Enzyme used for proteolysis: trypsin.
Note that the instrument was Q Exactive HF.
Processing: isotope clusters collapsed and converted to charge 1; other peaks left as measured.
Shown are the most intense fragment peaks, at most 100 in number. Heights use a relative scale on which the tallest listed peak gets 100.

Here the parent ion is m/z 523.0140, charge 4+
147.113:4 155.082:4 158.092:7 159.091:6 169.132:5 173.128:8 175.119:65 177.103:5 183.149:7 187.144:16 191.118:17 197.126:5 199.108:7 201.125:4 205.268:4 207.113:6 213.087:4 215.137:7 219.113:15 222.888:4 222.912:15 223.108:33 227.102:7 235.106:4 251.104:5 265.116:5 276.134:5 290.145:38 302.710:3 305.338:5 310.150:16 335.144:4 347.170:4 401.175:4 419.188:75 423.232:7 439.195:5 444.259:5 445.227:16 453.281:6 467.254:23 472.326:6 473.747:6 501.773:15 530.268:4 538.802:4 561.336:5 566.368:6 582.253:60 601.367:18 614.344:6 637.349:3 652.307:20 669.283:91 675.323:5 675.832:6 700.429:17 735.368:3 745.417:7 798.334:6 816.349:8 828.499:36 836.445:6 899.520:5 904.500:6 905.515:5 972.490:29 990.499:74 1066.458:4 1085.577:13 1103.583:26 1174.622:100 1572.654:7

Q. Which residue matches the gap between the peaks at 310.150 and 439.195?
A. Measured gap 129.045 versus residue mass 129.043: a match to glutamate (E).

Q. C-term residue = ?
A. Residue: arginine (R).

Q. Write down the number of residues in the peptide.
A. The peptide has 18 residues.

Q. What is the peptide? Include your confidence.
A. TAHELSLHTIAVFSYEDR
Confidence: 99%

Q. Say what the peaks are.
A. y1 175.119; y2 290.145; y3 419.188; y4 582.253; y5 669.283; y5 2+ 335.144; y6 816.349; b3 310.150; b4 439.195; b8 2+ 445.227; b9 990.499; b10 1103.583; b11 1174.622; b12 2+ 637.349; y1-NH3 158.092; y3-H2O 401.175; y6-H2O 798.334; b2-H2O 155.082; b9-H2O 972.490; b10-H2O 1085.577; int LS-CO 173.128; int TI-CO 187.144; int TI-H2O 197.126; int LS 201.125; int FS-CO 207.113; int TI 215.137; int SY-CO 223.108; int FS 235.106; int SY 251.104; int HTIA 423.232

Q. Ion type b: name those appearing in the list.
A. b3, b4, b8, b9, b10, b11 and b12.